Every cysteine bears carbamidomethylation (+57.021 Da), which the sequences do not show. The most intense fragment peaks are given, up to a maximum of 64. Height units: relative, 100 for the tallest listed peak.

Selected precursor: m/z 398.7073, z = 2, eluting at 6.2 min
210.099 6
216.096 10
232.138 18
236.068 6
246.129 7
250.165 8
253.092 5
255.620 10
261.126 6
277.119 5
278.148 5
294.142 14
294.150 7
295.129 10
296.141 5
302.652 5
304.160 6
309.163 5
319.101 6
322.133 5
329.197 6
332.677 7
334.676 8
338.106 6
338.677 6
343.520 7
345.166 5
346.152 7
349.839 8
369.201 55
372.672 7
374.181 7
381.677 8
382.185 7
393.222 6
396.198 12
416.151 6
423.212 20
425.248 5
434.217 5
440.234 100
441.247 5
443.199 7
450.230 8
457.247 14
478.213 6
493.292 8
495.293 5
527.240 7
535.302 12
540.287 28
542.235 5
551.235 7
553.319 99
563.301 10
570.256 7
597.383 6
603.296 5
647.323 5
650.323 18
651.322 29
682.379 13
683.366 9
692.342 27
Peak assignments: y2 +GR at 232.138; y3 +H at 369.201; y4 +A at 440.234; y5 +L at 553.319; y4-NH3 at 423.212; y6-H2O++ at 332.677; b6-H2O++ at 302.652; a2 at 216.096
Peptide call: NELAHGR (prob. 98%)
Elemental formula: C32H53N13O11; Calculated mass: 795.3987 Da; Error: +1.6 ppm; Intensity explained: 40%; Bond coverage: 4 of 6; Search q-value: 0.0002; Protein: RiboL-PSP-HEPN domain-containing protein (CCNA_01785, A0A0H3C941); Species: Caulobacter vibrioides; Precursor neutral mass: 795.400 Da

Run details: The biological material was derived from Caulobacter vibrioides NA1000. Sample details: strain: NA1000; material: whole cells. Proteolysis was carried out with trypsin. Instrument = timsTOF Pro.